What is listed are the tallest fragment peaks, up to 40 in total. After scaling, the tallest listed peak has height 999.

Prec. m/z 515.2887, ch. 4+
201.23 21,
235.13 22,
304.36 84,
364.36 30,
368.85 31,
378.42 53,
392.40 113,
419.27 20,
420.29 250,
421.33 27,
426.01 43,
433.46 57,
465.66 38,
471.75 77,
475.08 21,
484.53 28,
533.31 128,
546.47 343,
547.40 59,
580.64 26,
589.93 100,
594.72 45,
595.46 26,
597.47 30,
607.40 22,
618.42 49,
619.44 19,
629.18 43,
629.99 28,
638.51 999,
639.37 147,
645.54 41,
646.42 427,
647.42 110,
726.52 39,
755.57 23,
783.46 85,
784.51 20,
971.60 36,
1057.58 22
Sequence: (+304.21)-DLLHPSPEEEK(+304.21)R - almost certain, 99%
Formula: C76[13C]14H148N24[15N]2O28; Error: -5.3 ppm; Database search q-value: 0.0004; Neutral mass: 2057.126 Da
Fragment annotation:
201.23 21 [n/a],
235.13 22 [n/a],
304.36 84 [y2 2+],
364.36 30 [n/a],
368.85 31 [y3 2+],
378.42 53 [n/a],
392.40 113 [b4 2+],
419.27 20 [n/a],
420.29 250 [b1],
421.33 27 [b1 isotope],
426.01 43 [y8 3+],
433.46 57 [y4 2+],
465.66 38 [n/a],
471.75 77 [y9 3+],
475.08 21 [n/a],
484.53 28 [b6 2+],
533.31 128 [b2],
546.47 343 [y6 2+],
547.40 59 [n/a],
580.64 26 [n/a],
589.93 100 [y7 2+],
594.72 45 [n/a],
595.46 26 [n/a],
597.47 30 [b8 2+],
607.40 22 [y2],
618.42 49 [a3],
619.44 19 [n/a],
629.18 43 [n/a],
629.99 28 [n/a],
638.51 999 [y8 2+],
639.37 147 [n/a],
645.54 41 [n/a],
646.42 427 [b3],
647.42 110 [b3 isotope],
726.52 39 [b10 2+],
755.57 23 [n/a],
783.46 85 [b4],
784.51 20 [b4 isotope],
971.60 36 [n/a],
1057.58 22 [n/a]

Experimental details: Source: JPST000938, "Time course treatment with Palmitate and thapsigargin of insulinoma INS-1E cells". The sample comes from Rattus rattus. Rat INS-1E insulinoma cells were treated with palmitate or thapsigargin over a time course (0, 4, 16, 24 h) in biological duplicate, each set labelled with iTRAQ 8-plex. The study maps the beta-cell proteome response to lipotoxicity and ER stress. Experimental condition: material: INS-1E insulinoma cells; strain: INS-1E. Enzyme: trypsin. Instrument used: LTQ Orbitrap Velos. Fragmentation used: CID. Low-resolution MS/MS; allow 0.5 m/z on fragment masses.